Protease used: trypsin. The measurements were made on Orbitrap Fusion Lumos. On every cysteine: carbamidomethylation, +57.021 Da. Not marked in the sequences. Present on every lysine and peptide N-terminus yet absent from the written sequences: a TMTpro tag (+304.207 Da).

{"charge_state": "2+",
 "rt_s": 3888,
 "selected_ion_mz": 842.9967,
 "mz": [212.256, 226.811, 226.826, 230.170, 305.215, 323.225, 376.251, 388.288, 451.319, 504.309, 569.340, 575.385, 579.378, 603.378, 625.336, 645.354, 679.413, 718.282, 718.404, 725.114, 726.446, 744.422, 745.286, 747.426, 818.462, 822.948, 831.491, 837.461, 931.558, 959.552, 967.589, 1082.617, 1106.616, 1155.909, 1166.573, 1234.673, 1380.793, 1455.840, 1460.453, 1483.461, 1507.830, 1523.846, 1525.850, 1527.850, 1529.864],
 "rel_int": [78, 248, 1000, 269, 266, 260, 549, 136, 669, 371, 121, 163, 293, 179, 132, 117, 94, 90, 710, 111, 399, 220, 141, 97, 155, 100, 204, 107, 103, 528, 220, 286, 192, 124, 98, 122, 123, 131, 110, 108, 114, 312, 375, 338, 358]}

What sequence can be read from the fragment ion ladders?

For the precursor at m/z 842.9967 in charge state 2+, the neutral mass is 1683.979 Da.

Take water plus a proton (19.018) as the start and read the y series from the C-terminus:
y1 451.319: +432.301 = K(+304.21)
y2 579.378: +128.059 = Q
y3 726.446: +147.068 = F
y5 967.589: +241.143 = a gap that could be L/I + Q
y6 1082.617: +115.028 = D
From the final y ion to the whole peptide (MH+): 602.37 = a gap of unknown composition

b ladder, read from the N-terminal end, beginning with a proton (1.007):
b1 376.251: +375.244 = A with the terminal +304.21
b2 504.309: +128.058 = Q
b3 603.378: +99.069 = V
b4 718.404: +115.026 = D
b5 831.491: +113.087 = L/I
b6 959.552: +128.061 = Q
b7 1106.616: +147.064 = F
b8 1234.673: +128.057 = Q
From: last b ion; to: whole peptide (MH+ - H2O); difference: 432.30 = K(+304.21)

We match the spectrum to AQVDLQFQK, calculated mass 1683.981 Da. These steps cannot tell L from I.

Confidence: 0.99
Interpreted peaks:
| m/z | ion |
|---|---|
| 718.404 | b4 |
| 451.319 | y1 |
| 376.251 | b1 |
| 959.552 | b6 |
| 726.446 | y3 |
| 504.309 | b2 |
| 579.378 | y2 |
| 1082.617 | y6 |
| 305.215 | whole tag |
| 967.589 | y5 |
| 831.491 | b5 |
| 1106.616 | b7 |
| 603.378 | b3 |
| 575.385 | a3 |
| 1234.673 | b8 |
| 931.558 | a6 |